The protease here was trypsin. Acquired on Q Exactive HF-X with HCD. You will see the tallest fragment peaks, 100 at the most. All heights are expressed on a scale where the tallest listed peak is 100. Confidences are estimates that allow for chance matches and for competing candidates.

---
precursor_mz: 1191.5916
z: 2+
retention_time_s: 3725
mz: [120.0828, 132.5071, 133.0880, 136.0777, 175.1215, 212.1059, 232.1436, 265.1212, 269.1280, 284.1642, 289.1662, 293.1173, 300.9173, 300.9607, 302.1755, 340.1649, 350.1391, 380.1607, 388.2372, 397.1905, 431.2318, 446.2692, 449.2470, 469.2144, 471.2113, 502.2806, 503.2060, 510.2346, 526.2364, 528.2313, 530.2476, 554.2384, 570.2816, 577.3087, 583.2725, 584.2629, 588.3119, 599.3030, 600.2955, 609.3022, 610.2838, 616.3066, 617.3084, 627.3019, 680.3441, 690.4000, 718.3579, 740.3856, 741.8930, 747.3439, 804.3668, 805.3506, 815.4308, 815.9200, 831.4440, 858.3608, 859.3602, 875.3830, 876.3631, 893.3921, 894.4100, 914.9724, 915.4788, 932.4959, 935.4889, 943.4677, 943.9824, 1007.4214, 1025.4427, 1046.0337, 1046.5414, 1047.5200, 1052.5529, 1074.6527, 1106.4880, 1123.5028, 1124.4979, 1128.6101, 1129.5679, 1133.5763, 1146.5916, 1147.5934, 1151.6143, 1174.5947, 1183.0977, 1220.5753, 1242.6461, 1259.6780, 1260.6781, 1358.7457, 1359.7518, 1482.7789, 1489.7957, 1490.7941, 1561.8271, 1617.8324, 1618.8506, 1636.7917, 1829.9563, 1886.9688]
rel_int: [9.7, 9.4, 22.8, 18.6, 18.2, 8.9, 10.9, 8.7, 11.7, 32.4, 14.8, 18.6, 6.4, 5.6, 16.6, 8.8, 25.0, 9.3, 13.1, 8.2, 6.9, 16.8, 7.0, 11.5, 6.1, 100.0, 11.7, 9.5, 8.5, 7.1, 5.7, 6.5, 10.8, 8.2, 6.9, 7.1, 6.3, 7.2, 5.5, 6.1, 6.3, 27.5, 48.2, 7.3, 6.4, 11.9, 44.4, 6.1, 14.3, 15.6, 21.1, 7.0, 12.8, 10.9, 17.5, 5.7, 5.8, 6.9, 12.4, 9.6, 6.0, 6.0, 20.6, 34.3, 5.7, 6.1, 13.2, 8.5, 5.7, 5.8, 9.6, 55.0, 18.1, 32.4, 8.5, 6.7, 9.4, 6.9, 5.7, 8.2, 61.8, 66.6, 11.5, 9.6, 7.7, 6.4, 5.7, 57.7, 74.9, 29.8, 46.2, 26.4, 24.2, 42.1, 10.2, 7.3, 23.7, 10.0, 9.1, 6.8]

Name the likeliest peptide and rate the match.
YEGFGPNGAMVIVDTLTN[Deamidated]NVNR (confidence 0.95)

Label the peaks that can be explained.
175.1215 = y1; 289.1662 = y2; 388.2372 = y3; 502.2806 = y4; 617.3084 = y5; 718.3579 = y6; 831.4440 = y7; 932.4959 = y8; 1047.5200 = y9; 1146.5916 = y10; 1259.6780 = y11; 1358.7457 = y12; 1489.7957 = y13; 914.9724 = y17^2; 293.1173 = b2; 350.1391 = b3; 893.3921 = b9; 1123.5028 = b11; 1129.5679 = y10-NH3; 1242.6461 = y11-NH3; 875.3830 = b9-H2O; 876.3631 = b9-NH3; 265.1212 = a2; 212.1059 = PN internal; 269.1280 = GPN internal; 340.1649 = PNGA internal; 471.2113 = PNGAM internal; 570.2816 = PNGAMV internal; 120.0828 = Imm-F; 136.0777 = Imm-Y; 1124.4979 = b11+i; 1147.5934 = y10+i; 1260.6781 = y11+i; 1359.7518 = y12+i; 1490.7941 = y13+i

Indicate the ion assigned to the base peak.
The m/z 502.2806 peak is y4, meaning the last 4 residues (NVNR), charge 1+.

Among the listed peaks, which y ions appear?
y1, y2, y3, y4, y5, y6, y7, y8, y9, y10, y11, y12, y13 and y17.

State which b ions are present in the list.
b2, b3, b9 and b11.

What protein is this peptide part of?
Probable transcriptional regulatory protein BTBSAS_20171 (BTBSAS_20171, A0A2X0RQ60, Brochothrix thermosphacta), residues 84 to 105; it is shared, with other genes numbering 1.